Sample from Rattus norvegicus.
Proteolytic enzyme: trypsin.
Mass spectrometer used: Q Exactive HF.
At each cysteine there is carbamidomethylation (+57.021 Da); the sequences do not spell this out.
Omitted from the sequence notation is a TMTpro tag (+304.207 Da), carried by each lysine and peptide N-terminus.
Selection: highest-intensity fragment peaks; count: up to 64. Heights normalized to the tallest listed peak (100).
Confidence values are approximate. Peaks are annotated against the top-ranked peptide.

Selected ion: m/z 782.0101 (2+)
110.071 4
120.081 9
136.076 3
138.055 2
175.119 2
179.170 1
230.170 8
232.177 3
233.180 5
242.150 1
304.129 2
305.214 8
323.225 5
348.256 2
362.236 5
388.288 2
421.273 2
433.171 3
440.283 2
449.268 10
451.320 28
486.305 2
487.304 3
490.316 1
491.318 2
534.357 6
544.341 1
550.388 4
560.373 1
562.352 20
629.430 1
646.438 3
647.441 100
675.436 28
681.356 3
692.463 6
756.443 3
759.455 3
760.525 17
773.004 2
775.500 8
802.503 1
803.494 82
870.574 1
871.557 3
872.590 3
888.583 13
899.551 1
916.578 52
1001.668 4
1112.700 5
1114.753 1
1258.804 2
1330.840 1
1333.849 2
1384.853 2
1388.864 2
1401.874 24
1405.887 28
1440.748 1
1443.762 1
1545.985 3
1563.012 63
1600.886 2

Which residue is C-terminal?
K = lysine.

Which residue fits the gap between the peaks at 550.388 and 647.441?
Subtraction gives 97.053, which matches the residue mass of proline (P) (97.053).

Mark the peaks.
- y(1), 451.320
- y(2), 550.388
- y(3), 647.441
- y(4), 760.525
- y(5), 888.583
- y(6), 1001.668
- y(7), 1114.753
- b(1), 362.236
- b(2), 449.268
- b(3), 562.352
- b(4), 675.436
- b(5), 803.494
- b(6), 916.578
- b(8), 1112.700
- y(3)-H2O, 629.430
- y(5)-NH3, 871.557
- b(3)-H2O, 544.341
- b(6)-NH3, 899.551
- a(2), 421.273
- a(3), 534.357
- a(5), 775.500
- precursor-H2O++, 773.004
- precursor, 1563.012
- LQ internal, 242.150
- cleaved tag, 305.214

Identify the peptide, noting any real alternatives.
GSLLQIPVK
ID confidence: 99%

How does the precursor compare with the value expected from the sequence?
Theory gives m/z 782.0099; the error is then +0.2 ppm.